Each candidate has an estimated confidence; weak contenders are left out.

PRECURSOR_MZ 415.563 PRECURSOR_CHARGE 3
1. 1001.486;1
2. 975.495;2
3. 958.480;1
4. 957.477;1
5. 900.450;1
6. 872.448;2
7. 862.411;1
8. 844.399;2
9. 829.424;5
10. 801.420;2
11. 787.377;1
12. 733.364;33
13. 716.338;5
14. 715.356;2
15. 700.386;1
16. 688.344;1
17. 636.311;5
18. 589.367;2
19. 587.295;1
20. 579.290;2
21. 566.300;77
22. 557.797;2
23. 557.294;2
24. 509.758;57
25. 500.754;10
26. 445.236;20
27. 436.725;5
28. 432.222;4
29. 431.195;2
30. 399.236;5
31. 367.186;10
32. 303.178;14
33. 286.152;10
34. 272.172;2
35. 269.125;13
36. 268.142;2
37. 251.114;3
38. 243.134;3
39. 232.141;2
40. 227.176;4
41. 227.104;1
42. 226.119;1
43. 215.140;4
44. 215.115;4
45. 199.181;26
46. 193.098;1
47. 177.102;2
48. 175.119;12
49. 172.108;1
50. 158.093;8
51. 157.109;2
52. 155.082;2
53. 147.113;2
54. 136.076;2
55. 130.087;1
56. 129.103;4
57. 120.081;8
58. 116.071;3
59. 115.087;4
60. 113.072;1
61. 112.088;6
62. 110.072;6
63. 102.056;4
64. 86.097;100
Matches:
#1 LLERPGFEAGR	99%
Elemental formula: C55H89N17O16; Explained intensity: 86%; Cleavages seen: 10 of 10; Order taken from the database: none
Peaks accounted for:
175.119 y1+
232.141 y2+
303.178 y3+
432.222 y4+
579.290 y5+
636.311 y6+
733.364 y7+
367.186 y7++
445.236 y8++
509.758 y9++
566.300 y10++
227.176 b2+
157.109 y1-H2O+
158.093 y1-NH3+
215.115 y2-NH3+
286.152 y3-NH3+
715.356 y7-H2O+
716.338 y7-NH3+
872.448 y8-NH3+
436.725 y8-NH3++
1001.486 y9-NH3+
500.754 y9-H2O++
557.294 y10-H2O++
199.181 a2+
155.082 int(PG)
215.140 int(LE-CO)
243.134 int(LE)
399.236 int(LER)
431.195 int(PGFE)
86.097 imm L/I
102.056 imm E
112.088 imm R-NH3
120.081 imm F
557.797 y10-H2O++ iso1

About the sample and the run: Sample organism: Fusarium graminearum. Conditions of this sample: extract: stress granule-enriched fraction. Enzyme used for proteolysis: trypsin. Instrument of acquisition: Q Exactive.